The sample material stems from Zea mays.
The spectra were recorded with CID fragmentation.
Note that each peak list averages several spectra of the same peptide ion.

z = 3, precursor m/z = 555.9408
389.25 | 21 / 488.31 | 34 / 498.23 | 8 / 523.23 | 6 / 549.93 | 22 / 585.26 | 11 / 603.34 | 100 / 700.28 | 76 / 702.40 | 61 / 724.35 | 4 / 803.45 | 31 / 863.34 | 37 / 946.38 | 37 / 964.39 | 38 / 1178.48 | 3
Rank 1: RPEDSDYTVDVLTR
Certainty: 99%
PTMs: none | Theoretical neutral mass: 1664.8006 Da | Order not shown by the fragments: R1-D4, L12-R14
Fragment matches:
ion	m/z
y3	389.25
y4	488.31
b4	498.23
b9-H2O 2+	523.23
precursor-H2O 3+	549.93
b5	585.26
y5	603.34
b6	700.28
y6	702.40
y7	803.45
b7	863.34
b8-H2O	946.38
b8	964.39
b10	1178.48